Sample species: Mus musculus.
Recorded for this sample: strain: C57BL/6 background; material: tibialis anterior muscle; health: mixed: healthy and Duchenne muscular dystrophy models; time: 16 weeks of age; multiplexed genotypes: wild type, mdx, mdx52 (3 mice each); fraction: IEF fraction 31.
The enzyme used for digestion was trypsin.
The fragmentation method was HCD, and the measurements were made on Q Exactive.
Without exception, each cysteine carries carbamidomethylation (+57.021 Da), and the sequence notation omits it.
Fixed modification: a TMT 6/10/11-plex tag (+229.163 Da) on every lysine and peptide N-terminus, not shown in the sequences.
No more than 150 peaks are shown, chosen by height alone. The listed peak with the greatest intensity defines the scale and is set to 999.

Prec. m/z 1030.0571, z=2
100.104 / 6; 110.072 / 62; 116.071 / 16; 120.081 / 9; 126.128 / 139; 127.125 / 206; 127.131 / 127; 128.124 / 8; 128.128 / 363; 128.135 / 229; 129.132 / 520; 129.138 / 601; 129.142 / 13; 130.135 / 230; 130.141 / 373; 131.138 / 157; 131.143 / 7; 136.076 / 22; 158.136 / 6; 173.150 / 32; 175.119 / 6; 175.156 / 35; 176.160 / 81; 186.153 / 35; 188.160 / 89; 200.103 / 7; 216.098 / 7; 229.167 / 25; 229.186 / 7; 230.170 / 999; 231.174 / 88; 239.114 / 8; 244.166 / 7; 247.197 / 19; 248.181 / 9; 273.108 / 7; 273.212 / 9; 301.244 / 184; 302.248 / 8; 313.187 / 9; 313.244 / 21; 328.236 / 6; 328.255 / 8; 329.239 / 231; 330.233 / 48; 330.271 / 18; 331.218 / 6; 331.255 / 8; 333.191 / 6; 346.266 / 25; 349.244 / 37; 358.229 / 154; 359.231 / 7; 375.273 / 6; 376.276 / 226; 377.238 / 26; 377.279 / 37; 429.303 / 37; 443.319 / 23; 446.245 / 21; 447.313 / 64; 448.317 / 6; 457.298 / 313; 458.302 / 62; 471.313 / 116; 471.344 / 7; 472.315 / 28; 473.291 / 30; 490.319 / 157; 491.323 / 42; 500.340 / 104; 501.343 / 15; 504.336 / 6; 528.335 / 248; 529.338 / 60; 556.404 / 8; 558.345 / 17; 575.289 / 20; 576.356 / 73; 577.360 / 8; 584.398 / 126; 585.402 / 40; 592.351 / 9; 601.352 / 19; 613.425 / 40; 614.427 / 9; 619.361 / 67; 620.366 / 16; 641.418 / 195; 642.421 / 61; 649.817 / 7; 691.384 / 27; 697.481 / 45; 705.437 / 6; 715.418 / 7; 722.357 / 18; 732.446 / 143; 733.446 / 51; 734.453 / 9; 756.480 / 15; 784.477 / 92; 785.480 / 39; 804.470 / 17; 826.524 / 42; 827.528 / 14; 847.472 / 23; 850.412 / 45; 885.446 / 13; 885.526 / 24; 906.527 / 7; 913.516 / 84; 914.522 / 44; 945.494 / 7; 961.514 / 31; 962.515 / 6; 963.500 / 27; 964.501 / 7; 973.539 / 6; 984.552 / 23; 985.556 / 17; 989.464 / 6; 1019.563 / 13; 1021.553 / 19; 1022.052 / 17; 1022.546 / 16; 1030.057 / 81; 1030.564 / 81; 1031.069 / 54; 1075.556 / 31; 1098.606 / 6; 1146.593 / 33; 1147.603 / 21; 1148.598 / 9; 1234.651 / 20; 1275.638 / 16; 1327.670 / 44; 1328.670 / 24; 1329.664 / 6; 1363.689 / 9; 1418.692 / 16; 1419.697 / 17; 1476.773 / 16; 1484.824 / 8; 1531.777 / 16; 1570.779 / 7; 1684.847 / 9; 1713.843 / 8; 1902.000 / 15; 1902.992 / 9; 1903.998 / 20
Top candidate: VQALE[Methyl]EANNDLENK (90%)
Calculated monoisotopic mass: 2058.0999 Da; Error: -0.1 ppm; Explained intensity: 79%; Backbone bonds with an ion: 13 of 13; Protein: Keratin, type I cytoskeletal 9 (KRT9, P35527); Organism: Homo sapiens; Precursor neutral mass: 2058.100 Da; Residues whose order the peaks leave open: none
What each peak is:
ion	m/z
reporter	126.128
reporter	127.125
reporter	127.131
reporter	128.124
reporter	128.128
reporter	128.135
reporter	129.132
reporter	129.138
reporter	129.142
reporter	130.135
reporter	130.141
reporter	131.138
reporter	131.143
internal-QA	200.103
intact tag	230.170
intact tag 13C	231.174
internal-E[Methyl]E	273.108
a1	301.244
a1 13C	302.248
internal-QAL	313.187
b1	329.239
y1	376.276
y1 13C	377.279
a2	429.303
b2	457.298
b2 13C	458.302
y2-NH3	473.291
y2	490.319
y2 13C	491.323
a3	500.340
a3 13C	501.343
b3	528.335
b3 13C	529.338
y3-H2O	601.352
a4	613.425
a4 13C	614.427
y3	619.361
y3 13C	620.366
b4	641.418
b4 13C	642.421
y4-NH3	715.418
y4	732.446
y4 13C	733.446
y4 13C2	734.453
a5	756.480
b5	784.477
b5 13C	785.480
y5	847.472
a6	885.526
b6	913.516
b6 13C	914.522
y6	961.514
y6 13C	962.515
b7	984.552
b7 13C	985.556
p^2	1030.057
p^2 13C	1030.564
p^2 13C2	1031.069
y7	1075.556
b8	1098.606
y8	1146.593
y8 13C	1147.603
y8 13C2	1148.598
y9	1275.638
b10	1327.670
b10 13C	1328.670
b10 13C2	1329.664
y10	1418.692
y10 13C	1419.697
y11	1531.777
y13-NH3	1713.843